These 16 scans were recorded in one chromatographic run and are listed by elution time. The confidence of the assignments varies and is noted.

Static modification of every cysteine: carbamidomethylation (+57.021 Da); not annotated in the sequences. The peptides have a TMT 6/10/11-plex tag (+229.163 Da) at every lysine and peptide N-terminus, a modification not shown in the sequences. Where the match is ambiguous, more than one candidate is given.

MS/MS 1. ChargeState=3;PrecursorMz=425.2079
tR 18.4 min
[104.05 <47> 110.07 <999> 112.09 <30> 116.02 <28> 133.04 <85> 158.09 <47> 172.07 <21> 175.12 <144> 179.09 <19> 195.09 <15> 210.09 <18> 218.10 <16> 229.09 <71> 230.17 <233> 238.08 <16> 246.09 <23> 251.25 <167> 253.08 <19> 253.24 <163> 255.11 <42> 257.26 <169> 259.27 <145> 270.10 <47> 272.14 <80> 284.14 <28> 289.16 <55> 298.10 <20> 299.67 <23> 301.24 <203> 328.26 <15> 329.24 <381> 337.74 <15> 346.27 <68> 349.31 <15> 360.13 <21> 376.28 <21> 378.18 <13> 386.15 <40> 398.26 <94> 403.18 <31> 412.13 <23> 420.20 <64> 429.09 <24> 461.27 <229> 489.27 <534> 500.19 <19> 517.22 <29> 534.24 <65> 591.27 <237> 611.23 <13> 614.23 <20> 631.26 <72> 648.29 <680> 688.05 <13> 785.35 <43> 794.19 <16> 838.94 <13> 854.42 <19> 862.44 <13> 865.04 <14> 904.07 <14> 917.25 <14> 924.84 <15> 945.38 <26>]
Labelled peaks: no ion series assigned
Call: no peptide assigned

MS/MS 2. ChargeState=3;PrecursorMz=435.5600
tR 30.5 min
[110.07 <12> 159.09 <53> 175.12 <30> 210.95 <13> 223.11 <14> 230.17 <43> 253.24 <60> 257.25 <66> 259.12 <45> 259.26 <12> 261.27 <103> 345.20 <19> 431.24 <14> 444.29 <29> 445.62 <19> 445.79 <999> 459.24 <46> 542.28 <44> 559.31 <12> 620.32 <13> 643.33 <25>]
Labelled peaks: 159.09 immonium W, 175.12 y1, 230.17 whole tag, 345.20 b1, 431.24 a2, 459.24 b2, 542.28 y5-NH3, 559.31 y5, 643.33 y6-NH3
Call: DNWTGGNRR
ID confidence: fairly confident, 90%

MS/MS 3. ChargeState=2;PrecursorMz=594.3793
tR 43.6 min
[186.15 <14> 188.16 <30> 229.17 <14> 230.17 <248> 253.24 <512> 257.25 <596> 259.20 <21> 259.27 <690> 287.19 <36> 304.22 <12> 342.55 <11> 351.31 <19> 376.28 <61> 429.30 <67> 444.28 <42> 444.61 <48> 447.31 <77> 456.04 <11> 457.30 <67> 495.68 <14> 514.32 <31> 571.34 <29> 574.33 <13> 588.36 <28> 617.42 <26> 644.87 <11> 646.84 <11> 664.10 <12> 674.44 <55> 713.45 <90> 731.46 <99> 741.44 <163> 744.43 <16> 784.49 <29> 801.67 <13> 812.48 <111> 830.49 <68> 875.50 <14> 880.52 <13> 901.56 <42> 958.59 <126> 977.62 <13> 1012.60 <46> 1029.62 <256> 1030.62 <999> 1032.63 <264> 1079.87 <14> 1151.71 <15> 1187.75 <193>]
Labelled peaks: no ion series assigned
Call: unidentified

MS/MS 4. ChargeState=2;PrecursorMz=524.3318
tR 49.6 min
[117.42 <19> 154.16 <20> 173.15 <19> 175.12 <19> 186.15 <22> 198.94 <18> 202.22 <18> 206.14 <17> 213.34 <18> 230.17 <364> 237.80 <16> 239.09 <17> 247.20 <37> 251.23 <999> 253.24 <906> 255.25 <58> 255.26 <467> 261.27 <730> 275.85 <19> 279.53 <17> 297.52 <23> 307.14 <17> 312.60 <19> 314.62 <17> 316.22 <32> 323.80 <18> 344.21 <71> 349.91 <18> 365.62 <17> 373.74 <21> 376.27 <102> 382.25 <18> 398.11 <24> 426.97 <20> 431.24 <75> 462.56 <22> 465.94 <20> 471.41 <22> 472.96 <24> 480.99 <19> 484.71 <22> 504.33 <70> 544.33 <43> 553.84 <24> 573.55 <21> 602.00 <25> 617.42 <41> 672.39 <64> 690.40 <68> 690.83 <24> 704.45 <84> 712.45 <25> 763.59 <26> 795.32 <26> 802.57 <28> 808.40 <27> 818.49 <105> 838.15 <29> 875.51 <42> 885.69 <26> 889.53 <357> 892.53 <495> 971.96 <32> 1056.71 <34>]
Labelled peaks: no ion series assigned
Call: not identified

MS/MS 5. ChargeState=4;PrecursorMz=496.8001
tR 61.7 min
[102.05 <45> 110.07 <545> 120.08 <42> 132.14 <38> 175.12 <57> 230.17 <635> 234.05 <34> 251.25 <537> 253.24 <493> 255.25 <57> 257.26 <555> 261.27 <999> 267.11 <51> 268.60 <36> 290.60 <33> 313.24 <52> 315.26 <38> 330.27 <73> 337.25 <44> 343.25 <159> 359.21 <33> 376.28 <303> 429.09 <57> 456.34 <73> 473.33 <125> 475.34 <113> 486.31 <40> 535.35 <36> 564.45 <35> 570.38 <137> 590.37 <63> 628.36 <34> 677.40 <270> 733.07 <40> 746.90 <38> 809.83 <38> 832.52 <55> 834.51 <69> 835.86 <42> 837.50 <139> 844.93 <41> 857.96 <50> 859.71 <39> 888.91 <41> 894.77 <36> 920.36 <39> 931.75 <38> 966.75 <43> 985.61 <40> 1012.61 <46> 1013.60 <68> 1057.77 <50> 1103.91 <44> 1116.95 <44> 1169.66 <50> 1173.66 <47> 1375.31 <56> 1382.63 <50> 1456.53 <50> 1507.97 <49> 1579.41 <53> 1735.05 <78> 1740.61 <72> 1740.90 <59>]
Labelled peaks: 102.05 immonium E, 110.07 immonium H, 230.17 whole tag, 315.26 a1, 343.25 b1, 376.28 y1, 456.34 b2, 475.34 y2, 570.38 b3, 590.37 y3, 677.40 y4
Call: IINNKEHSDVK
ID confidence: fairly confident, 95%

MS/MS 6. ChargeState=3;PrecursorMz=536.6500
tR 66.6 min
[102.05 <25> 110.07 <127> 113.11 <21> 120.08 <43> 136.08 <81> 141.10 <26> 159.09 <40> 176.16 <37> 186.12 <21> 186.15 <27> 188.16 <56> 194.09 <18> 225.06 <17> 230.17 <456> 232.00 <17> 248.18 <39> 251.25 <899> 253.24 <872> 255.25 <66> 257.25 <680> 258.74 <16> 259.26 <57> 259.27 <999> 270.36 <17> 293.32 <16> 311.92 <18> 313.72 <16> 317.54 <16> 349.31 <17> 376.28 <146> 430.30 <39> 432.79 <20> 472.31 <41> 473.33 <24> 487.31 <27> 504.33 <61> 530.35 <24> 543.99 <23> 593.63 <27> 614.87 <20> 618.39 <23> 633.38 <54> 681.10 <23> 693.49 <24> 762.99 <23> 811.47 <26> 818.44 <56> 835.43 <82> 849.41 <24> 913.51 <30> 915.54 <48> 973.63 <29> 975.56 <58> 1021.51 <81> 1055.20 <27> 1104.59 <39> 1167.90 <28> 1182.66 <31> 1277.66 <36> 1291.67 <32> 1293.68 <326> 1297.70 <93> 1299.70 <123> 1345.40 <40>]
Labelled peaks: 102.05 immonium E, 159.09 immonium W, 230.17 whole tag, 376.28 y1, 487.31 y2-NH3, 504.33 y2, 633.38 y3, 835.43 y5, 975.56 b4, 1021.51 y6, 1104.59 b5
Call: KWSDEQK
ID confidence: fairly confident, 85%
Next best: another sequence or form [doubtful, 15%]

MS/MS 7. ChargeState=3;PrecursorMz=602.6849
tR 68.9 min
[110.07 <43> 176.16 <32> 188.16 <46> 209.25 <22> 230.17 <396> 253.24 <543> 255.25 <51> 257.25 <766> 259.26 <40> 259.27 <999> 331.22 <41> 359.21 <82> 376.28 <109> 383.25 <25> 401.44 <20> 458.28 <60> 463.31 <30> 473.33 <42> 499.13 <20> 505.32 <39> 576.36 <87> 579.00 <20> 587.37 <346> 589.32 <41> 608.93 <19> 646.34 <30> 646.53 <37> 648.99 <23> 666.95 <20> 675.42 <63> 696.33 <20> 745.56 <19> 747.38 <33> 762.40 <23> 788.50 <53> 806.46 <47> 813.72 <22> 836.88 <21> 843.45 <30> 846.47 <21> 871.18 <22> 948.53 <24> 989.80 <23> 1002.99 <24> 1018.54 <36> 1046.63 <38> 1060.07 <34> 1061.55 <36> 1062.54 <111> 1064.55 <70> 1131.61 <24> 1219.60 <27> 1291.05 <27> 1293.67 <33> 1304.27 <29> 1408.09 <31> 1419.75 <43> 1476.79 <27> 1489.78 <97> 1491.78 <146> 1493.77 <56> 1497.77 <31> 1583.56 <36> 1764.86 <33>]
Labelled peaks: 230.17 whole tag, 376.28 y1, 505.32 y2, 576.36 y3, 675.42 y4, 788.50 b3, 806.46 y5, 1018.54 y7, 1131.61 b6
Call: KSNPDMVAEK
ID confidence: fairly confident, 90%

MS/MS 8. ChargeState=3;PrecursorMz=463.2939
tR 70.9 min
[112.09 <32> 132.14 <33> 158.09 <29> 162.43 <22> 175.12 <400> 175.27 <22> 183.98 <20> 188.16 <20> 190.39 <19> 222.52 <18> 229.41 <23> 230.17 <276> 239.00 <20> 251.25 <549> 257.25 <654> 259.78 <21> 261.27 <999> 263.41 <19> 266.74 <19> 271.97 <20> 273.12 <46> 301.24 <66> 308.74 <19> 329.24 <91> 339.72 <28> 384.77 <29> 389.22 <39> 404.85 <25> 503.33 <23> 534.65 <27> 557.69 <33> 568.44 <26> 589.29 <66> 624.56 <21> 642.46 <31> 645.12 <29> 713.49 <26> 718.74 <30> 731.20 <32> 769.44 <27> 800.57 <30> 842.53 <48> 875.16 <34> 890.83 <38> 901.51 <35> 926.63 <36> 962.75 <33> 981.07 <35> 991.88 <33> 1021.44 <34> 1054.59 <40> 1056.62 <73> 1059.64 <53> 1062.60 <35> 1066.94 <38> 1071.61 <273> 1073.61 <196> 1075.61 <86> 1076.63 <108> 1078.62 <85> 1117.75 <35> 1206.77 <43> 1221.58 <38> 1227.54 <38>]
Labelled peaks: 112.09 immonium R-NH3, 158.09 y1-NH3, 175.12 y1, 230.17 whole tag, 273.12 y2-NH3, 301.24 a1, 329.24 b1, 389.22 y3, 589.29 y5, 1059.64 y7
Call: VLKAEVDR
ID confidence: tentative, 60%
Next best: another sequence or form [tentative, 40%]

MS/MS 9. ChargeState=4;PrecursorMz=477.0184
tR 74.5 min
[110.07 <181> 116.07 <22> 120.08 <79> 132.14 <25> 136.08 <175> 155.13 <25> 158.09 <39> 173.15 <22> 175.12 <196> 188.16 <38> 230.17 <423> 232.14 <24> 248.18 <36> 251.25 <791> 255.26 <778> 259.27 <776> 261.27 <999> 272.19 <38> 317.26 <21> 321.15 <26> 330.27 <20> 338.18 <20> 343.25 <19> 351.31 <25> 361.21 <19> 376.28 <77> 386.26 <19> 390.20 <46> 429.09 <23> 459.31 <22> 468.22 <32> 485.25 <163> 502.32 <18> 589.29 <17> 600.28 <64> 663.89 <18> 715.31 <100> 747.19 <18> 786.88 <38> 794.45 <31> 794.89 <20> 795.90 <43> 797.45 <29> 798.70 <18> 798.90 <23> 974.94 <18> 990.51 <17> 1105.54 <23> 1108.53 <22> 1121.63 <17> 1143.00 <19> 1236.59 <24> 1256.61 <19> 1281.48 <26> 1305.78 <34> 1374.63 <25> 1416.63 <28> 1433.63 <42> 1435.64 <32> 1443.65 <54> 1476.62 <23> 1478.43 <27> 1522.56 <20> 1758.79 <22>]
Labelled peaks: 120.08 immonium F, 136.08 immonium Y, 158.09 y1-NH3, 175.12 y1, 230.17 whole tag, 321.15 y2-NH3, 338.18 y2, 361.21 b1, 468.22 y3-NH3, 485.25 y3, 600.28 y4, 715.31 y5, 1305.78 b5
Call: MKKDDDFYR
ID confidence: confident, 99%

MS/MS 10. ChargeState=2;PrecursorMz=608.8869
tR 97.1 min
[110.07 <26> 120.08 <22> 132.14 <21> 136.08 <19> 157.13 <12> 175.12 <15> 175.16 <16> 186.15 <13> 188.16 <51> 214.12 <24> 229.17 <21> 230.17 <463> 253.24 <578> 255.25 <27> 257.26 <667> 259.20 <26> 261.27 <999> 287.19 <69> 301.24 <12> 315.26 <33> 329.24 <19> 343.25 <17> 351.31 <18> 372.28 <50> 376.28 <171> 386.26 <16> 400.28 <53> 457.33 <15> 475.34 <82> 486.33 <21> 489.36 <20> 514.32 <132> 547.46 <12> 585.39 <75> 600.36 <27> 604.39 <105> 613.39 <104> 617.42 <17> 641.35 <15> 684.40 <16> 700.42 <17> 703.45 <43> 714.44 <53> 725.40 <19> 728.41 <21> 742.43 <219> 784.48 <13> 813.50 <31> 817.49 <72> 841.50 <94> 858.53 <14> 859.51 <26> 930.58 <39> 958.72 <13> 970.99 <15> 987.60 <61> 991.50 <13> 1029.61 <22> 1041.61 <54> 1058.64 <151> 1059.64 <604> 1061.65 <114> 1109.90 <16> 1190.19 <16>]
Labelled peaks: 230.17 whole tag, 259.20 a1, 287.19 b1, 372.28 a2, 376.28 y1, 400.28 b2, 457.33 y2-H2O, 475.34 y2, 486.33 a3, 514.32 b3, 585.39 a4, 604.39 y3, 613.39 b4, 703.45 y4, 714.44 a5, 725.40 b5-NH3, 742.43 b5, 813.50 a6, 817.49 y5, 841.50 b6, 930.58 y6
Call: GLNVEVK
ID confidence: fairly confident, 90%

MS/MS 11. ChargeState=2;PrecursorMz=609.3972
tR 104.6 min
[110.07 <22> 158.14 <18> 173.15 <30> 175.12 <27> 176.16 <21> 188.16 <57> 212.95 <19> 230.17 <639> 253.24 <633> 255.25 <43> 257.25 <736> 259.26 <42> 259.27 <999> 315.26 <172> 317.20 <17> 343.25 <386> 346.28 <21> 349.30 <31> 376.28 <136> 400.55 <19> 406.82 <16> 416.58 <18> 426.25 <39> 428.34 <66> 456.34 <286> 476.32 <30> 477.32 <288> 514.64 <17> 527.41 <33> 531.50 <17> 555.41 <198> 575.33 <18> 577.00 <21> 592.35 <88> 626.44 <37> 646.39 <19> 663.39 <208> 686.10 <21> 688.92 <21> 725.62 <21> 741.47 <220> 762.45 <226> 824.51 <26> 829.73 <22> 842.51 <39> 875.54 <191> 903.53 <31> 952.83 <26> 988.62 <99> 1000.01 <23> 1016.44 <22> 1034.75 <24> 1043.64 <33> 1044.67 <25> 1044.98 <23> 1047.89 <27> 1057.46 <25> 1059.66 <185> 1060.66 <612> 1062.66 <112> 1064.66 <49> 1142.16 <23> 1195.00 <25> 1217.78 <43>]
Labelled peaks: 230.17 whole tag, 315.26 a1, 343.25 b1, 376.28 y1, 428.34 a2, 456.34 b2, 477.32 y2, 527.41 a3, 555.41 b3, 592.35 y3, 626.44 b4, 663.39 y4, 741.47 b5, 762.45 y5, 824.51 b6-H2O, 842.51 b6, 875.54 y6
Call: LIVADTK
ID confidence: fairly confident, 90%

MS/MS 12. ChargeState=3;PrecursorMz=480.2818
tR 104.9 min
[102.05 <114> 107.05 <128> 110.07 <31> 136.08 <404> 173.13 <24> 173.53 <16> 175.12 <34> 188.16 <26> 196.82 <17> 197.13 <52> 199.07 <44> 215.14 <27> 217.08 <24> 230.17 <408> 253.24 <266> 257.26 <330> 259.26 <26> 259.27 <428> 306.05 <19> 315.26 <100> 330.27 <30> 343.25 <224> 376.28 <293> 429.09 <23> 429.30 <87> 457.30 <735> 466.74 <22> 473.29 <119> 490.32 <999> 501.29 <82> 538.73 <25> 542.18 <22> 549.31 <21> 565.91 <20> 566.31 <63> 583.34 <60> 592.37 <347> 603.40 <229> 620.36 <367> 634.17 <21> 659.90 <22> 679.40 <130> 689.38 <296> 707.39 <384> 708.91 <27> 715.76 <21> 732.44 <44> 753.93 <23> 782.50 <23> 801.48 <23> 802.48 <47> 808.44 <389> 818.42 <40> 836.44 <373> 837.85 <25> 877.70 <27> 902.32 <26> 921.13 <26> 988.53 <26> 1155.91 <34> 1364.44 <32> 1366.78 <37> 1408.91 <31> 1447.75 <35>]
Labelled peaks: 102.05 immonium E, 136.08 immonium Y, 199.07 internal SE-H2O, 217.08 internal SE, 230.17 whole tag, 315.26 a1, 343.25 b1, 376.28 y1, 429.30 a2, 457.30 b2, 473.29 y2-NH3, 490.32 y2, 592.37 a3, 603.40 y3, 620.36 b3, 679.40 a4, 689.38 b4-H2O, 707.39 b4, 732.44 y4, 808.44 a5, 818.42 b5-H2O, 836.44 b5
Call: LNYSEINK
ID confidence: confident, 99%

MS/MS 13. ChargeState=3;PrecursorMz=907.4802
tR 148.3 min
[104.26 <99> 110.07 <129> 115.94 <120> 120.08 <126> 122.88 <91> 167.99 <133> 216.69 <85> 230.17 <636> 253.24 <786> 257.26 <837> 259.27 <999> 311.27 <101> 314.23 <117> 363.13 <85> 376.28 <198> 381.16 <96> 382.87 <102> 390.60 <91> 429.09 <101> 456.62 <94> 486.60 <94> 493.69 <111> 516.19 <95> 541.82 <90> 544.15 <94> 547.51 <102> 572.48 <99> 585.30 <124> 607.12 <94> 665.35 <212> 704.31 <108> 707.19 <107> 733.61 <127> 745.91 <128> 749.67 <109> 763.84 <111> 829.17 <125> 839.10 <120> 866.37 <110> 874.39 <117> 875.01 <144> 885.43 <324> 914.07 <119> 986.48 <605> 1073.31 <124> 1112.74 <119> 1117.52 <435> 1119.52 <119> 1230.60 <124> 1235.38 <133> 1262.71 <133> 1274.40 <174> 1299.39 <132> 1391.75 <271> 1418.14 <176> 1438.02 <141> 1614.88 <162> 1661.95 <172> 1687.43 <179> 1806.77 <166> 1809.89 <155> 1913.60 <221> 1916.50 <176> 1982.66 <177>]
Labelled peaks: 120.08 immonium F, 230.17 whole tag, 376.28 y1, 665.35 y3, 745.91 b9²⁺, 885.43 y5, 986.48 y6, 1117.52 y7, 1230.60 y8, 1262.71 b7, 1391.75 b8
Call: KFLQDGDEVIMTGYCEK
ID confidence: confident, 98%

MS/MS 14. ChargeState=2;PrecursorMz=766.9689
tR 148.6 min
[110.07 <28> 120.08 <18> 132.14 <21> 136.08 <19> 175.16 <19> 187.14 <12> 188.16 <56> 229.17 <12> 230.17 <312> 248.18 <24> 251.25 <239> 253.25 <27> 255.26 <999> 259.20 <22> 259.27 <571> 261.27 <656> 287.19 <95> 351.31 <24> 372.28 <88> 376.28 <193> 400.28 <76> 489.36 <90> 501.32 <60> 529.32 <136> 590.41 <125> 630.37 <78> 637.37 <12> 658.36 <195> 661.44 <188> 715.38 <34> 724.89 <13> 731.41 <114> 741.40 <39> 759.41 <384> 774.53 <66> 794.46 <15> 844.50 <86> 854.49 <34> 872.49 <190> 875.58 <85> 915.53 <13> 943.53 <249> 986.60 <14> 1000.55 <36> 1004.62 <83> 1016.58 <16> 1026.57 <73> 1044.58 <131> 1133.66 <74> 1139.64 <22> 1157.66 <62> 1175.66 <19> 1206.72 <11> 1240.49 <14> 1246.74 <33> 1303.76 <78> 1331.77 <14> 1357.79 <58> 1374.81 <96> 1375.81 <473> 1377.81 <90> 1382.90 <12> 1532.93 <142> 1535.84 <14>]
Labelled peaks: 230.17 whole tag, 259.20 a1, 287.19 b1, 372.28 a2, 376.28 y1, 400.28 b2, 489.36 y2, 501.32 a3, 529.32 b3, 986.60 y7-H2O, 1004.62 y7, 1016.58 a8, 1026.57 b8-H2O, 1044.58 b8, 1133.66 y8, 1139.64 b9-H2O, 1157.66 b9, 1246.74 y9, 1532.93 parent
Call: GIELDISSIK
ID confidence: tentative, 60%
Next best: another sequence or form [tentative, 40%]

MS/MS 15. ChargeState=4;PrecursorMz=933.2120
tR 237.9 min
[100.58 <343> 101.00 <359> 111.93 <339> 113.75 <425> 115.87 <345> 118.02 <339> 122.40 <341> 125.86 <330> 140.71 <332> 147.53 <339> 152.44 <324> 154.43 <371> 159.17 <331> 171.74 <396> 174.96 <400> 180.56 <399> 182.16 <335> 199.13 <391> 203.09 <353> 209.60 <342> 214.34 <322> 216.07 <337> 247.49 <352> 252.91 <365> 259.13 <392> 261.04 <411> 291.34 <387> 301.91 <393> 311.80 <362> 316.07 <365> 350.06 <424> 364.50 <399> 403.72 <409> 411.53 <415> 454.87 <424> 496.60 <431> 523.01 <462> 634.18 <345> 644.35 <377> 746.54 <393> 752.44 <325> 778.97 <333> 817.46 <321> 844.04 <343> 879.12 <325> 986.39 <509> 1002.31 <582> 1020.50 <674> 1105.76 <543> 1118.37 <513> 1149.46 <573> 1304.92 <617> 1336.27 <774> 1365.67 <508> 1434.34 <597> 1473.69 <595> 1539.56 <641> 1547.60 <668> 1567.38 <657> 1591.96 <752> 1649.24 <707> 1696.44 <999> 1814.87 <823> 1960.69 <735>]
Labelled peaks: no ion series assigned
Call: no peptide assigned

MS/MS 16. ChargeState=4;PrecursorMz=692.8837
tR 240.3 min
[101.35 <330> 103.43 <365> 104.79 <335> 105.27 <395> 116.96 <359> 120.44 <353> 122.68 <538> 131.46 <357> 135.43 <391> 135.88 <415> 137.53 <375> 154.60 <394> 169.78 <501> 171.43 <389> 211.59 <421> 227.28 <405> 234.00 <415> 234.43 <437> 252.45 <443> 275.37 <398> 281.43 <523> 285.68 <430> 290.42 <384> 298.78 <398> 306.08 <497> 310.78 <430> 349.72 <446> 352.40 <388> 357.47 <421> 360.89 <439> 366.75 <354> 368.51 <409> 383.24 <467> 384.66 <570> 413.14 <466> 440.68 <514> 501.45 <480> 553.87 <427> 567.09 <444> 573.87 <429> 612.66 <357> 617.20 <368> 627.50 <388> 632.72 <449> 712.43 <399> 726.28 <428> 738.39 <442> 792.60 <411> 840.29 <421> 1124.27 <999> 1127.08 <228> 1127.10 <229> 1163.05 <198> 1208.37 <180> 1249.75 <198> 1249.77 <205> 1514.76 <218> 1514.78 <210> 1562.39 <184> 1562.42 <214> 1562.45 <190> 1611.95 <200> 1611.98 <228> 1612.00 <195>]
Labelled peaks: no ion series assigned
Call: not identified

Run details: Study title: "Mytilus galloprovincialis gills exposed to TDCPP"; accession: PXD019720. Source species: Mytilus galloprovincialis. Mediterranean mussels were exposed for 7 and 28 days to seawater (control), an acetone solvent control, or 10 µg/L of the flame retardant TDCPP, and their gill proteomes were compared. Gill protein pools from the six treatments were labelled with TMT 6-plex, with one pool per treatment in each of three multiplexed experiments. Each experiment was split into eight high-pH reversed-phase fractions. Sample conditions: run type: fraction series; material: gills; mixed conditions: control, solvent control (acetone) and TDCPP 10 µg/L at 7 and 28 days; extract: high pH reversed-phase peptide fraction; fraction: fraction 5. Digest: trypsin. MS used: LTQ Orbitrap Elite.